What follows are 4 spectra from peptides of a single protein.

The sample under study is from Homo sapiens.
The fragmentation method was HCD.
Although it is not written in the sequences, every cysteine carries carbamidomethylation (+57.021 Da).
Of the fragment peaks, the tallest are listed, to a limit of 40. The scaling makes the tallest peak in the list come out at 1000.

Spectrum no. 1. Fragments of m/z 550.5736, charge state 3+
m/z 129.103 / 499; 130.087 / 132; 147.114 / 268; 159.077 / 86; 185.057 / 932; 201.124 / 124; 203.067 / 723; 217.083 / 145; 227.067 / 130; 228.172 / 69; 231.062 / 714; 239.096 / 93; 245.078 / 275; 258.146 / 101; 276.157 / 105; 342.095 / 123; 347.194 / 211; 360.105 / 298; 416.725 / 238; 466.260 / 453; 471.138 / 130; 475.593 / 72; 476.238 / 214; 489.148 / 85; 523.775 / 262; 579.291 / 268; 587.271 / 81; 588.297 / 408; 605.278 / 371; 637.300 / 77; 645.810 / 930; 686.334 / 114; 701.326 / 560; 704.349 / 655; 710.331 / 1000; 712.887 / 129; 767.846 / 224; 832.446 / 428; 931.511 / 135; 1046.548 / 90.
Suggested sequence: DDEDEDVKVEEAEK (very high)
Fragment matches: y1 = 147.114, y2 = 276.157, y3 = 347.194, y4 = 476.238, y5 = 605.278, y6 = 704.349, y7 = 832.446, y7^2+ = 416.725, y8 = 931.511, y8^2+ = 466.260, y9 = 1046.548, y9^2+ = 523.775, y10^2+ = 588.297, y11^2+ = 645.810, y12^2+ = 710.331, y13^2+ = 767.846, b2 = 231.062, b3 = 360.105, y1-H2O = 129.103, y1-NH3 = 130.087, y2-H2O = 258.146, y5-H2O = 587.271, y6-H2O = 686.334, y10-H2O^2+ = 579.291, y11-NH3^2+ = 637.300, y12-H2O^2+ = 701.326, b3-H2O = 342.095, a2 = 203.067, internal-DE-CO = 217.083, internal-DE-H2O = 227.067, internal-VK = 228.172, internal-DE = 245.078, internal-DEDE = 489.148

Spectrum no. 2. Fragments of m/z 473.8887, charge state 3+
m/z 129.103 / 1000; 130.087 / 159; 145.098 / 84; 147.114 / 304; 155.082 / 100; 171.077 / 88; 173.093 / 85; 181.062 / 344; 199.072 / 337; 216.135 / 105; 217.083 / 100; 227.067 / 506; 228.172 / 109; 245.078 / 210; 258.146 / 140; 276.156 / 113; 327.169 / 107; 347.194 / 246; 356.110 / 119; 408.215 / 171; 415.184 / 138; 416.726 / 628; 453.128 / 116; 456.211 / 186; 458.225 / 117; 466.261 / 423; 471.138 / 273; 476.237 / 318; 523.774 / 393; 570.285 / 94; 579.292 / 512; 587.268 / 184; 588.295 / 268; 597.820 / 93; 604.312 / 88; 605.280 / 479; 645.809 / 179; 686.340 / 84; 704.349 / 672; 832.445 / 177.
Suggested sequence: EDEDVKVEEAEK (very high)
Fragment matches: y1 = 147.114, y2 = 276.156, y3 = 347.194, y4 = 476.237, y5 = 605.280, y6 = 704.349, y7 = 832.445, y7^2+ = 416.726, y8^2+ = 466.261, y9^2+ = 523.774, y10^2+ = 588.295, y11^2+ = 645.809, b2 = 245.078, y1-H2O = 129.103, y1-NH3 = 130.087, y2-H2O = 258.146, y4-H2O = 458.225, y5-H2O = 587.268, y6-H2O = 686.340, y7-NH3^2+ = 408.215, y10-H2O^2+ = 579.292, b2-H2O = 227.067, b3-H2O = 356.110, b4-H2O = 471.138, a2 = 217.083, internal-VK = 228.172

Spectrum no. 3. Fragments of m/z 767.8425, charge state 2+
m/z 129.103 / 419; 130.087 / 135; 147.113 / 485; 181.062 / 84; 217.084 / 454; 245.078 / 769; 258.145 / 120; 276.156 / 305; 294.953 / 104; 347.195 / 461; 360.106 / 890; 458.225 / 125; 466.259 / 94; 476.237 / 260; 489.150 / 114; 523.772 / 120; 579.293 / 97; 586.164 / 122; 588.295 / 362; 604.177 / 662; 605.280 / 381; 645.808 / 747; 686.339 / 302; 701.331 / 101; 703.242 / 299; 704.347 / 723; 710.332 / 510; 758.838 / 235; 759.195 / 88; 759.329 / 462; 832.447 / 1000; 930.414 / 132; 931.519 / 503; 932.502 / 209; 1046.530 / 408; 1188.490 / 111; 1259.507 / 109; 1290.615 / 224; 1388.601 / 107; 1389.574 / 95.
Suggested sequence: DEDEDVKVEEAEK (very high)
Fragment matches: y1 = 147.113, y2 = 276.156, y3 = 347.195, y4 = 476.237, y5 = 605.280, y6 = 704.347, y7 = 832.447, y8 = 931.519, y8^2+ = 466.259, y9 = 1046.530, y9^2+ = 523.772, y10^2+ = 588.295, y11 = 1290.615, y11^2+ = 645.808, y12^2+ = 710.332, b2 = 245.078, b3 = 360.106, b4 = 489.150, b5 = 604.177, b6 = 703.242, b8 = 930.414, b10 = 1188.490, y1-H2O = 129.103, y1-NH3 = 130.087, y2-H2O = 258.145, y4-H2O = 458.225, y6-H2O = 686.339, y10-H2O^2+ = 579.293, y12-H2O^2+ = 701.331, b5-H2O = 586.164, a2 = 217.084, prec-H2O^2+ = 758.838, prec-NH3^2+ = 759.329

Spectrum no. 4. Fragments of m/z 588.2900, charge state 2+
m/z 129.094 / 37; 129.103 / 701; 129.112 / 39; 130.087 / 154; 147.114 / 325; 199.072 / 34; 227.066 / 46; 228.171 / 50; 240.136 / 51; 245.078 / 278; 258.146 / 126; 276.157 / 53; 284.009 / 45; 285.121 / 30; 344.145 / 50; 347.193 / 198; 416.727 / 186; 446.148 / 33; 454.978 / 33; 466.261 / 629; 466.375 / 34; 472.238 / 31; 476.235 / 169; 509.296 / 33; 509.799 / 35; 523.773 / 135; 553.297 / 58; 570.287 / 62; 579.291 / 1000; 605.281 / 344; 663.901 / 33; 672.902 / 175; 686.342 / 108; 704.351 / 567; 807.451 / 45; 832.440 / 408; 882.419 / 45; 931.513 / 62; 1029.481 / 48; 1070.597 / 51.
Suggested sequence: EDVKVEEAEK (high)
Fragment matches: y1 = 147.114, y2 = 276.157, y3 = 347.193, y4 = 476.235, y5 = 605.281, y6 = 704.351, y7 = 832.440, y7^2+ = 416.727, y8 = 931.513, y8^2+ = 466.261, y9^2+ = 523.773, b2 = 245.078, b3 = 344.145, b4 = 472.238, b9 = 1029.481, y1-H2O = 129.103, y1-NH3 = 130.087, y2-H2O = 258.146, y6-H2O = 686.342, b2-H2O = 227.066, b5-H2O = 553.297, b8-H2O = 882.419, prec-H2O^2+ = 579.291, internal-VK = 228.171

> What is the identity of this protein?
NBPF family member NBPF3 (NBPF3, Q9H094).

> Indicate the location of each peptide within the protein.
DDEDEDVKVEEAEK (224-237), DEDEDVKVEEAEK (225-237), EDEDVKVEEAEK (226-237), EDVKVEEAEK (228-237).

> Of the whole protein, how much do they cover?
The coverage comes to 14 of 633 residues, or 2%.